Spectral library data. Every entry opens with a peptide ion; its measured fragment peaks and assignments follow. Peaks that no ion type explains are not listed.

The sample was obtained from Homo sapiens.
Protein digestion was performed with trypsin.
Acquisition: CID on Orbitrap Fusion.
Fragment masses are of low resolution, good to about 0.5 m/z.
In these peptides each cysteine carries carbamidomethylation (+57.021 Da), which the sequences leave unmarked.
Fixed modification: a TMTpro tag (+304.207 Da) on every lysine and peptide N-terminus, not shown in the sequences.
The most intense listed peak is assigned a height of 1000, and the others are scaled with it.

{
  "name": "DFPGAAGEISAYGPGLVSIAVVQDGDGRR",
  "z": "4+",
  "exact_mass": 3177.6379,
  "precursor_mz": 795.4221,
  "mz": [525.6, 567.3, 625.6, 661.0, 721.3, 742.6, 771.1, 820.2, 848.7, 863.5, 930.3, 965.7, 1009.3, 1049.6, 1050.6],
  "height": [242, 36, 111, 110, 31, 403, 151, 281, 1000, 33, 791, 200, 373, 49, 41],
  "label": ["b8^2+", "b2", "b10^2+", "b11^2+", "b4", "y14^2+ or b12^2+", "b13^2+ or y15^2+", "y16^2+ or y25^3+", "y17^2+", "b6", "y18^2+", "y19^2+", "y20^2+", "b8", "b8 13C"]
}
Confidence: 99%

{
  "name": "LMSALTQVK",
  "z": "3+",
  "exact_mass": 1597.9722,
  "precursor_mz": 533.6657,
  "mz": [339.7, 410.9, 451.3, 452.4, 461.5, 516.4, 525.4, 527.8, 549.4, 550.5, 551.4, 574.8, 678.5, 679.4, 707.4, 708.4, 820.5, 821.5],
  "height": [41, 99, 810, 309, 342, 162, 249, 284, 22, 250, 57, 1000, 41, 11, 29, 16, 91, 31],
  "label": ["y3^2+", "b5^2+", "y1", "y1 13C", "b6^2+", "b7-H2O^2+", "b7^2+", "precursor-H2O^3+", "b2", "y2", "y2 13C", "b8^2+", "y3", "y3 13C", "b4", "b4 13C", "b5", "b5 13C"]
}
Confidence: 99%

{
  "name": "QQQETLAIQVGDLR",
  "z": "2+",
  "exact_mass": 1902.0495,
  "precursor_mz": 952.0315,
  "mz": [288.2, 433.3, 561.3, 687.4, 800.5, 818.5, 871.5, 919.5, 920.5, 943.4, 984.6, 1032.6, 1033.5, 1085.7, 1103.6, 1104.7, 1216.8, 1217.7, 1443.9, 1470.8, 1615.9, 1617.0],
  "height": [506, 505, 305, 561, 443, 375, 412, 496, 269, 783, 216, 471, 351, 511, 647, 398, 766, 597, 292, 269, 1000, 769],
  "label": ["y2", "b1", "b2", "y6", "y7", "b4", "y8", "b5", "b5 13C", "precursor-H2O^2+", "y9", "b6", "b6 13C", "y10", "b7", "b7 13C", "b8", "b8 13C", "b10", "y13", "b12", "b12 13C"]
}
Confidence: 99%

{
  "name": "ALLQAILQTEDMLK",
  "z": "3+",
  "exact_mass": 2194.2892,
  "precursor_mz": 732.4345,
  "mz": [433.3, 451.3, 452.3, 457.8, 514.5, 564.5, 565.5, 578.6, 584.9, 602.5, 629.2, 684.6, 693.6, 695.5, 751.1, 801.6, 802.5, 810.5, 811.5, 816.6, 873.2, 914.6, 915.6, 939.5, 940.4, 1027.6, 1028.7, 1040.7, 1155.9, 1156.7],
  "height": [24, 1000, 172, 164, 160, 278, 64, 46, 24, 20, 218, 243, 102, 72, 495, 57, 34, 100, 39, 828, 845, 128, 86, 54, 16, 77, 41, 47, 77, 17],
  "label": ["y1-H2O", "y1", "y1 13C", "b6^2+", "b7^2+", "y2", "y2 13C", "b8^2+", "y7^2+", "b3", "b9^2+", "b10-H2O^2+", "b10^2+", "y3", "b11^2+", "b5", "b5 13C", "y4", "y4 13C", "b12^2+", "b13^2+", "b6", "b6 13C", "y5", "y5 13C", "b7", "b7 13C", "y6", "b8", "b8 13C"]
}
Confidence: 99%